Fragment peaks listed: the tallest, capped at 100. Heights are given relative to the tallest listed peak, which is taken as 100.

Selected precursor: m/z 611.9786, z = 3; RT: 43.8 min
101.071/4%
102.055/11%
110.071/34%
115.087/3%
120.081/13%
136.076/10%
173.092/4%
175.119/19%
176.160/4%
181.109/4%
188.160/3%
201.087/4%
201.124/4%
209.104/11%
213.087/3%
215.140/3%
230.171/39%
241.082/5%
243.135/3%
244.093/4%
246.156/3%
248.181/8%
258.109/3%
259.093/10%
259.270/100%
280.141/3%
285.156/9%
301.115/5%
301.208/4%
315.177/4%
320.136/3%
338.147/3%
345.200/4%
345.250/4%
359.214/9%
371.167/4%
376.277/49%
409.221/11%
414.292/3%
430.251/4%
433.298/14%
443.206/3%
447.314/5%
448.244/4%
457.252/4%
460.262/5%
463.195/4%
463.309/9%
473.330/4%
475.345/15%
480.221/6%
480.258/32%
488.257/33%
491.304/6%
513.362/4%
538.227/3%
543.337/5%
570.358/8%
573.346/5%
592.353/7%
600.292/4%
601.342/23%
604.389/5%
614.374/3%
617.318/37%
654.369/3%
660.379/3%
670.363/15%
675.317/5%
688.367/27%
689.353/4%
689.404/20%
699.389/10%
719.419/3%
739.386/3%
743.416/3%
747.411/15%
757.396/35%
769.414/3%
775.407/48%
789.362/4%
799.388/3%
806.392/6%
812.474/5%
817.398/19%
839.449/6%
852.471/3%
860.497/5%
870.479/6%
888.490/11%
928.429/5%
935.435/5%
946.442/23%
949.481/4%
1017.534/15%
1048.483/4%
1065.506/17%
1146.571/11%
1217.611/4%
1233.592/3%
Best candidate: (+229.16)-EELSSIEEAHAYAR
Confidence: confident
Lower-ranked matches: nothing close
Elemental formula: C76[13C]4H125N20[15N]O28
Matched intensity: 56%
Observed mass: 1832.914 Da
Stretches of unproven order: none
Fragment assignments: imm(E) at 102.055; imm(H) at 110.071; imm(Y) at 136.076; int EA-CO at 173.092; y1 at 175.119; int AH-CO at 181.109; int EA at 201.087; int LS at 201.124; int AH at 209.104; int EL-CO at 215.140; cleaved tag at 230.171; int EE-H2O at 241.082; int EL at 243.135; y2 at 246.156; int EE at 259.093; int AHA at 280.141; int EAH-H2O at 320.136; int EAH at 338.147; b1 at 359.214; y3 at 409.221; int AHAY at 443.206; a2 at 460.262; y4 at 480.258; b2 at 488.257; a3 at 573.346; y5-NH3 at 600.292; b3 at 601.342; y5 at 617.318; a4 at 660.379; b4-H2O at 670.363; b4 at 688.367; a5 at 747.411; b5-H2O at 757.396; b5 at 775.407; y7-H2O at 799.388; y7 at 817.398; a6 at 860.497; b6-H2O at 870.479; b6 at 888.490; y8-H2O at 928.429; y8 at 946.442; b7 at 1017.534; b8 at 1146.571; b9 at 1217.611; y11 at 1233.592

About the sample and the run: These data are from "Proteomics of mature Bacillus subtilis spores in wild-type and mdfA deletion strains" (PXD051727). Organism of origin: Bacillus subtilis PY79. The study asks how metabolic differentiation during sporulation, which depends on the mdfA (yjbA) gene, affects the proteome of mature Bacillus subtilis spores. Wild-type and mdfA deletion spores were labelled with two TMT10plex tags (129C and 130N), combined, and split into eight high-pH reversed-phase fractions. Conditions of this sample: strain: PY79; material: mature spores; extract: high pH reversed-phase peptide fraction; fraction: 1. Protease: trypsin. Note that the instrument was Orbitrap Fusion.